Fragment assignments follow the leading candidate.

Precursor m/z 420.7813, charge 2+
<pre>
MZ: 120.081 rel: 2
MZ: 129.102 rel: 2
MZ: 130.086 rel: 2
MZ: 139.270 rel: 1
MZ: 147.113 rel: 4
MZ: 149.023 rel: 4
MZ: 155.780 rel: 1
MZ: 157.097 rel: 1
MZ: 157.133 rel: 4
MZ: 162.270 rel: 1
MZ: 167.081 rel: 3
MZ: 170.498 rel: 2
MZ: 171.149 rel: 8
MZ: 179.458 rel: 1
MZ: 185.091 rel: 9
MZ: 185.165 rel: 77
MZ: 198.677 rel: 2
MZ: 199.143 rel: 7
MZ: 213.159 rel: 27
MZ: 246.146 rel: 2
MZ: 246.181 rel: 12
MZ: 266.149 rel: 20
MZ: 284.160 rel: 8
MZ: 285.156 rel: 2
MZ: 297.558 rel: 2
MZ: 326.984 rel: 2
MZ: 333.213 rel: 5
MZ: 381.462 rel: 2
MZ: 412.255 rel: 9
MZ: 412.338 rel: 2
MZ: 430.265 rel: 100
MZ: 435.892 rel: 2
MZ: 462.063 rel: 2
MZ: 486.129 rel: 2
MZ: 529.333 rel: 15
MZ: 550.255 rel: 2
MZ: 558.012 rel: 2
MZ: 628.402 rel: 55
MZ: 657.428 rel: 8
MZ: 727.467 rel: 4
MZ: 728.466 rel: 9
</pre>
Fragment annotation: 147.113: y1, 246.181: y2, 333.213: y3, 430.265: y4, 529.333: y5, 628.402: y6, 727.467: y7, 213.159: b2, 129.102: y1-H2O, 130.086: y1-NH3, 412.255: y4-H2O, 185.165: a2, 157.097: internal PS-CO, 167.081: internal PS-H2O, 171.149: internal VV-CO, 185.091: internal PS, 199.143: internal VV, 266.149: internal VPS-H2O, 284.160: internal VPS
Assignment: LVVVPSVK
Reliability: 99%
Formula: C40H73N9O10 | Calculated mass: 839.5480 Da | Precursor error: +0.0 ppm | Explained intensity: 86% | Cleavages seen: 7 of 7 | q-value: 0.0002 | Protein match: Large ribosomal subunit protein uL3 (rplC, A0A2K8UEY7) | Organism: Candidatus Thiodictyon

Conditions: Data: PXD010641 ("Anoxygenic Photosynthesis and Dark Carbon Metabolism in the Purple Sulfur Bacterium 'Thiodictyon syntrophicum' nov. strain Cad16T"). The origin of the sample is Candidatus Thiodictyon syntrophicum str. Cad16. Conditions of this sample: strain: Cad16T; genome: GCA_002813775.1; material: cells from in situ dialysis bag culture; medium: autotrophic Pfennig's medium II; setting: Lake Cadagno chemocline, in situ. Proteins were subjected to digestion with trypsin. These are HCD spectra acquired on Q Exactive.